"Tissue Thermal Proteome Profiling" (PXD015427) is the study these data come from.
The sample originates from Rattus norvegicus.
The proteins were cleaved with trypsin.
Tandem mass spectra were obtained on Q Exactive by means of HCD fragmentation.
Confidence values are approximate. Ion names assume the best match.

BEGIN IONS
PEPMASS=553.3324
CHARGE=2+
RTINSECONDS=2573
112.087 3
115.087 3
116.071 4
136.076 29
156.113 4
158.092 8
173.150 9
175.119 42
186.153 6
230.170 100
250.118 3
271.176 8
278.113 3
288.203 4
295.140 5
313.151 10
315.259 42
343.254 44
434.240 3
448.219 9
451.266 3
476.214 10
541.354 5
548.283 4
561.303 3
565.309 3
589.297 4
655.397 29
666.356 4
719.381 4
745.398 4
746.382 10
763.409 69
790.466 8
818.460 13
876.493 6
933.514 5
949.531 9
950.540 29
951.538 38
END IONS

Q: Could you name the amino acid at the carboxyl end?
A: Arginine, symbol R.

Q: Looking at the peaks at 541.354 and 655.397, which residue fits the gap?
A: Measured gap 114.043 versus residue mass 114.043: a match to asparagine (N).

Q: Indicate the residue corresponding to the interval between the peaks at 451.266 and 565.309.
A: Observed 114.043, residue mass 114.043, matched to asparagine (N).

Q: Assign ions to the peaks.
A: 230.170 (whole tag) | 763.409 (y6) | 343.254 (b1) | 175.119 (y1) | 315.259 (a1) | 655.397 (b4) | 136.076 (imm. Y) | 818.460 (b5) | 476.214 (int. PTNY) | 746.382 (y6-17) | 313.151 (int. PTN) | 158.092 (y1-17) | 790.466 (a5) | 271.176 (y2-17) | 295.140 (int. PTN-18) | 541.354 (b3) | 666.356 (y5) | 548.283 (y4-17) | 745.398 (y6-18) | 589.297 (int. PTNYL) | 288.203 (y2) | 112.087 (imm. R-17) | 565.309 (y4) | 451.266 (y3) | 278.113 (int. NY) | 250.118 (int. NY-28) | 434.240 (y3-17)

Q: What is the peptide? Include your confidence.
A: [TMT6plex]-IPTNYLR
Probability correct: 99%
Could also be: -

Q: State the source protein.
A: Polyribonucleotide nucleotidyltransferase 1, mitochondrial (Pnpt1, G3V6G7), residues 112 to 118.

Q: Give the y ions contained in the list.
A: y1, y2, y3, y4, y5 and y6.